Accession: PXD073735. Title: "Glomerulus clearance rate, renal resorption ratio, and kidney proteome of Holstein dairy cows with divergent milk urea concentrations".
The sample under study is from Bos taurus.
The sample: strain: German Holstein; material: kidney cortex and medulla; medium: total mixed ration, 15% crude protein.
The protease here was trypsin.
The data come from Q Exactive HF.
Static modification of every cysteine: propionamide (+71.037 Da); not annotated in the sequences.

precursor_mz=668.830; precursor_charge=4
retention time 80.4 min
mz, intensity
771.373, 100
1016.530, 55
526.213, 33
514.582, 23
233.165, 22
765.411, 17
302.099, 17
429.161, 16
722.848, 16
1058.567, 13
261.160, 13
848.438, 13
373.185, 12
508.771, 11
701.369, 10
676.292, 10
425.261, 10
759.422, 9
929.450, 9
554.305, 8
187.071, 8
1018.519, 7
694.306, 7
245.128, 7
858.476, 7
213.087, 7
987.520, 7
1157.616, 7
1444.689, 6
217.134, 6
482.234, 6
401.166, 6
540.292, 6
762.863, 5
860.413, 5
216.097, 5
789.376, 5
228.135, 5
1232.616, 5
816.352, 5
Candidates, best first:
1. DADVQFLASALPPDTDPAFFEHLR [very strong, 99%]
Precursor neutral mass: 2671.291 Da
Stretches of unproven order: D1-A2, Q5-F6, S9-L11, P13-D14, T15-D16, P17-A18, H22-R24
Explained peaks:
- 187.071: b2
- 213.087: internal PD
- 228.135: internal VQ
- 233.165: internal FL-28
- 261.160: internal FL
- 302.099: b3
- 401.166: b4
- 425.261: y3
- 429.161: internal PDTD
- 482.234: y12^3
- 508.771: y8^2
- 514.582: y13^3
- 526.213: internal PPDTD
- 554.305: y4
- 676.292: b6
- 701.369: y5
- 722.848: y12^2
- 762.863: y13-17^2
- 771.373: y13^2
- 789.376: b7
- 848.438: y6
- 860.413: b8
- 1016.530: y8
- 1232.616: y10
- 1444.689: y12